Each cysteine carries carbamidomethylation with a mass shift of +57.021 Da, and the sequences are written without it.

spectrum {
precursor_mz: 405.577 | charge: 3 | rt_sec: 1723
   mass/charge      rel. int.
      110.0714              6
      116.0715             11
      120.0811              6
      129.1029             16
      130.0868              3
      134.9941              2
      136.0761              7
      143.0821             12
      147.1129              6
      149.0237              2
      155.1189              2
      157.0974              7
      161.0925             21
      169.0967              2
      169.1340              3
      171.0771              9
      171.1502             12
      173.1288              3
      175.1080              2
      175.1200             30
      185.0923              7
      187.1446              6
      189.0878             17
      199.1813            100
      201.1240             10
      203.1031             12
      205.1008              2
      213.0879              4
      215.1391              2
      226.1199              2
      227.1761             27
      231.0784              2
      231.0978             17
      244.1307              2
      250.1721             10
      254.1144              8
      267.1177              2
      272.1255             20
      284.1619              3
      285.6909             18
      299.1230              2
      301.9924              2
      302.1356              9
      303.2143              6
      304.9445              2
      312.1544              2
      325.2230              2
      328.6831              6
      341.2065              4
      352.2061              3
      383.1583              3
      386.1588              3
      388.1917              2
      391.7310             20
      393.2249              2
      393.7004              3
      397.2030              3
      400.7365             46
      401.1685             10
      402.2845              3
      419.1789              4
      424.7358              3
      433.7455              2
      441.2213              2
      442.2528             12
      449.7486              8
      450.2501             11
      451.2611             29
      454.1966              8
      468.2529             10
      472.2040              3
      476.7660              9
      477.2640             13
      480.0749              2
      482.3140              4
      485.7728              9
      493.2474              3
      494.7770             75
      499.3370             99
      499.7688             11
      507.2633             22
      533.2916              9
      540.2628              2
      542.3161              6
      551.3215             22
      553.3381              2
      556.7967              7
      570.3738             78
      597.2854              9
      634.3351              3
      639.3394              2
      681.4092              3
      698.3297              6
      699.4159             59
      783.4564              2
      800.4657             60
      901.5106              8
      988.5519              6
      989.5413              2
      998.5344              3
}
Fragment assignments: 175.1200 -> y1; 303.2143 -> y2; 402.2845 -> y3; 499.3370 -> y4; 250.1721 -> y4(2+); 570.3738 -> y5; 285.6909 -> y5(2+); 699.4159 -> y6; 800.4657 -> y7; 400.7365 -> y7(2+); 901.5106 -> y8; 451.2611 -> y8(2+); 988.5519 -> y9; 494.7770 -> y9(2+); 551.3215 -> y10(2+); 227.1761 -> b2; 482.3140 -> y4-NH3; 681.4092 -> y6-H2O; 341.2065 -> y6-H2O(2+); 391.7310 -> y7-H2O(2+); 442.2528 -> y8-H2O(2+); 485.7728 -> y9-H2O(2+); 542.3161 -> y10-H2O(2+); 199.1813 -> a2; 161.0925 -> internal ST-CO; 169.0967 -> internal AP; 171.0771 -> internal ST-H2O; 173.1288 -> internal LS-CO; 175.1080 -> internal TT-CO; 185.0923 -> internal TT-H2O; 189.0878 -> internal ST; 201.1240 -> internal LS; 203.1031 -> internal TT; 213.0879 -> internal TE-H2O; 231.0978 -> internal TE; 302.1356 -> internal TEA; 325.2230 -> internal PVK; 419.1789 -> internal STTE
Proposed peptides:
#1 ILSTTEAPVKR, 0.99
Mods: none
Bond coverage: 10 of 10
From protein: RNA-binding protein FXR2 (FXR2, P51116)
Position in protein: 180-190
Measured neutral mass: 1213.709 Da
Order taken from the database: none

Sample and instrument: The biological source of the sample is Homo sapiens. Fragmentation type: HCD.